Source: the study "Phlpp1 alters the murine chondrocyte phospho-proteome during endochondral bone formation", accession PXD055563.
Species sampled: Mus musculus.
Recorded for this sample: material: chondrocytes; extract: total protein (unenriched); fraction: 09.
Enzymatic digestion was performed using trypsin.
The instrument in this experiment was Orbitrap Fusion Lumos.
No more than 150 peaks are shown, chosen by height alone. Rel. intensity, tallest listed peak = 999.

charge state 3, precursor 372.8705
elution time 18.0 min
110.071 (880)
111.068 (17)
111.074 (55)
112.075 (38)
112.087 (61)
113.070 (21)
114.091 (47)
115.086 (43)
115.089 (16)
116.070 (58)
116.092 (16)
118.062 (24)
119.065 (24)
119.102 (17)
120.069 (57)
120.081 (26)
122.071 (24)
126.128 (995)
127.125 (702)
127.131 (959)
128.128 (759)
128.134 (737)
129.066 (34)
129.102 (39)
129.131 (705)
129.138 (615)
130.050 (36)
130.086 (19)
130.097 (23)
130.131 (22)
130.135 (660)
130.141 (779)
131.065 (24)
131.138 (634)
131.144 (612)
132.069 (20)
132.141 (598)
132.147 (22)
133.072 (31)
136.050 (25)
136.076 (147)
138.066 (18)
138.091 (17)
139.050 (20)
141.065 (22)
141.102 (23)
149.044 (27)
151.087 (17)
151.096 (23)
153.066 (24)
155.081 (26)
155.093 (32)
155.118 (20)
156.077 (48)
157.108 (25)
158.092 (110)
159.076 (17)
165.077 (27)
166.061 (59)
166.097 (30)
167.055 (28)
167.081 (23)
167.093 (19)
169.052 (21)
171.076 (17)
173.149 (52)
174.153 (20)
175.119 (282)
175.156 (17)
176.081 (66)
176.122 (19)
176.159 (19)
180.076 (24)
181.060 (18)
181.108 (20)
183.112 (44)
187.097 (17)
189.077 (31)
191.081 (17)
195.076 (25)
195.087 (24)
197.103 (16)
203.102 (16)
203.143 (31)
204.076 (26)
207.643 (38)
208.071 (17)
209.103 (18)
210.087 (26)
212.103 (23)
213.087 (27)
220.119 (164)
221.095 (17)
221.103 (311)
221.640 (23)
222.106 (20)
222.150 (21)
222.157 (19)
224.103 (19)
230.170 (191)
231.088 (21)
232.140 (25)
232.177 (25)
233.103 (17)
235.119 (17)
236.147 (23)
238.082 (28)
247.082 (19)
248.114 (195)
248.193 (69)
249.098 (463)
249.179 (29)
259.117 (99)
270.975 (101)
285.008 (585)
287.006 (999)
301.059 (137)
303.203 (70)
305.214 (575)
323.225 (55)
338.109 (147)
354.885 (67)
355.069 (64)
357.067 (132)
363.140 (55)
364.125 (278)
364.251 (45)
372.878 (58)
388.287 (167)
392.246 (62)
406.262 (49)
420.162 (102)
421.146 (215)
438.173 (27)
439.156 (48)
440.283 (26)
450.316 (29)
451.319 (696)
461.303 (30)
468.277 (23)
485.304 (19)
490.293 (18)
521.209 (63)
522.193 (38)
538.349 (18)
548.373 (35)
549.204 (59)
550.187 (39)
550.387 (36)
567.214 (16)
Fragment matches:
110.071	H immonium
111.074	H immonium isotope
126.128	reporter
127.125	reporter
127.131	reporter
128.128	reporter
128.134	reporter
129.131	reporter
129.138	reporter
130.131	reporter
130.135	reporter
130.141	reporter
131.138	reporter
131.144	reporter
132.141	reporter
132.147	reporter
191.081	b3^2
248.114	b2-H2O
249.098	b2-NH3
305.214	cleaved tag
363.140	b3-H2O
364.125	b3-NH3
420.162	b4-H2O
421.146	b4-NH3
438.173	b4
439.156	HDGE internal
451.319	y1
549.204	b5-H2O
550.187	b5-NH3
550.387	y2
567.214	b5
Candidates, best first:
#1 QHDGEVK(tmtpro) | fairly high, 90%
Chemical formula: C41[13C]7H78N12[15N]2O16
Precursor mass error: +0.1 ppm
Bond coverage: 4 of 6
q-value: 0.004
Organism: Mus musculus
Precursor neutral mass: 1115.590 Da